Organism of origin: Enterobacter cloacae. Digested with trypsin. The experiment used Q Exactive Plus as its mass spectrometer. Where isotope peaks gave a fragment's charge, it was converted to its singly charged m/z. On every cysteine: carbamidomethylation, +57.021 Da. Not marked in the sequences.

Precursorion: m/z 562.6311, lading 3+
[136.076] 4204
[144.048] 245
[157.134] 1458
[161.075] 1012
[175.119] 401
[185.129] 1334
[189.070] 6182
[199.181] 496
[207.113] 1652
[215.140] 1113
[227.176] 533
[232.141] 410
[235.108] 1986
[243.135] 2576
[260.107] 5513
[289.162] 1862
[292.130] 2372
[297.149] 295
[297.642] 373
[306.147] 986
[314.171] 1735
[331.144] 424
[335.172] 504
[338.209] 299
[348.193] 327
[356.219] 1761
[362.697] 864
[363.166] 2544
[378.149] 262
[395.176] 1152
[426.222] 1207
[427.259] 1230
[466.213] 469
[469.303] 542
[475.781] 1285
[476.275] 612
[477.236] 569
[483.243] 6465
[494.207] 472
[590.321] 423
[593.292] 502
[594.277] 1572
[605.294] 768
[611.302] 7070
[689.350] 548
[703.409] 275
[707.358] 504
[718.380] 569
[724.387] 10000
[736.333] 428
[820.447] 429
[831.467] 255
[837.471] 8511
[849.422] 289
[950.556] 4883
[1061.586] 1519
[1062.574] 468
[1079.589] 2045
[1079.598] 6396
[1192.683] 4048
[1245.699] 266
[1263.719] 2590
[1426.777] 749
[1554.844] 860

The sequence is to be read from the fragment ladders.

Neutral precursor mass: 1684.871 Da, from m/z 562.6311 at charge 3+.

y series (read from the C-terminus; start 19.018, water plus a proton):
y1 175.119: +156.101 = R
y2 232.141: +57.022 = G
y3 289.162: +57.021 = G
y4 426.222: +137.060 = H
y5 483.243: +57.021 = G
y6 611.302: +128.059 = Q
y7 724.387: +113.085 = L/I
y8 837.471: +113.084 = L/I
y9 950.556: +113.085 = L/I
y10 1079.598: +129.042 = E
y11 1192.683: +113.085 = L/I
y12 1263.719: +71.036 = A
y13 1426.777: +163.058 = Y
y? 1554.844: +128.067 = a gap that fits Q, or A + G (order open)
From the final y ion to the whole peptide (MH+): 131.03 = M

b ladder, read from the N-terminal end, beginning with a proton (1.007):
b2 189.070: +188.063 = a gap that fits G + M, or S + T (order open)
b3 260.107: +71.037 = A
b5 494.207: +234.100 = a gap that fits A + Y, or F + S, or H + P (order open)
b7 736.333: +242.126 = a gap that fits E + L/I, or K + N (order open)
b8 849.422: +113.089 = L/I

Given the precursor mass, the b ion at 189.070 and the y ion at 1554.844 break bonds that are 57.03 apart: G

With a calculated mass of 1684.872 Da, MGAYAIELLLQGHGGR is the matched peptide. Caveat: nothing in these steps tells L from I.

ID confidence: almost certain
Peak assignments: 136.076 -> imm. Y; 157.134 -> internal AI-CO; 161.075 -> a2; 175.119 -> y1; 185.129 -> internal AI; 189.070 -> b2; 199.181 -> internal LL-CO; 207.113 -> internal AY-CO; 215.140 -> internal IE-CO; 227.176 -> internal LL; 232.141 -> y2; 235.108 -> internal AY; 243.135 -> internal IE; 260.107 -> b3; 289.162 -> y3; 292.130 -> internal GAY; 297.642 -> y6-NH3²⁺; 306.147 -> internal AYA; 314.171 -> internal AIE; 338.209 -> internal IEL-H2O; 348.193 -> internal YAI; 356.219 -> internal IEL; 362.697 -> y7²⁺; 363.166 -> internal GAYA; 426.222 -> y4; 427.259 -> internal AIEL; 466.213 -> y5-NH3; 469.303 -> internal IELL; 475.781 -> y9²⁺; 477.236 -> internal YAIE; 483.243 -> y5; 494.207 -> b5; 594.277 -> y6-NH3; 611.302 -> y6; 707.358 -> y7-NH3; 724.387 -> y7; 736.333 -> b7; 820.447 -> y8-NH3; 837.471 -> y8; 849.422 -> b8; 950.556 -> y9; 1061.586 -> y10-H2O; 1062.574 -> y10-NH3; 1079.598 -> y10; 1192.683 -> y11; 1245.699 -> y12-H2O; 1263.719 -> y12; 1426.777 -> y13; 1554.844 -> y15